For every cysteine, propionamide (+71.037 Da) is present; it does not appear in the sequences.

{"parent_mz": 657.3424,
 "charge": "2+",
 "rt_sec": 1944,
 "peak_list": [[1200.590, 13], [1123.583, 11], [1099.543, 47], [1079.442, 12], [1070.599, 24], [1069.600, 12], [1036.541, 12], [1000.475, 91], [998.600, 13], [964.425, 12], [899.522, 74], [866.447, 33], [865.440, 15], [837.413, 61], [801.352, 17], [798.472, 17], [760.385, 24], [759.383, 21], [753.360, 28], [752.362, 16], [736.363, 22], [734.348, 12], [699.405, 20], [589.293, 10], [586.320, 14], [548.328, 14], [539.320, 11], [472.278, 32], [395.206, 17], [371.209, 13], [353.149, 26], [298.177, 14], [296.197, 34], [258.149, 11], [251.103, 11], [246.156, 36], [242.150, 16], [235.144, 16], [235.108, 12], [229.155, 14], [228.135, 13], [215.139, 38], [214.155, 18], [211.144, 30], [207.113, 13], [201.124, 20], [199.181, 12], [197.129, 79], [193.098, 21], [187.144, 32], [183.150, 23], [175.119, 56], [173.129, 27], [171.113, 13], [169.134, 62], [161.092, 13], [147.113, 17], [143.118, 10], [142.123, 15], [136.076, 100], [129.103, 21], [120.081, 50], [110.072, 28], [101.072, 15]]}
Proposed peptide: LTVYTTRPDTF
Estimated confidence: 99%
Mods: none; Molecular formula: C60H92N14O19; Monoisotopic mass: 1312.6663 Da; Explained intensity: 35%; Observed mass: 1312.670 Da
Peak labels: 120.081 is imm F, 136.076 is imm Y, 187.144 is a2, 197.129 is b2-H2O, 215.139 is b2, 296.197 is b3-H2O, 736.363 is y6, 837.413 is y7, 1000.475 is y8, 1099.543 is y9, 1200.590 is y10

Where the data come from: Protease for the digest: trypsin. These spectra were measured on Q Exactive.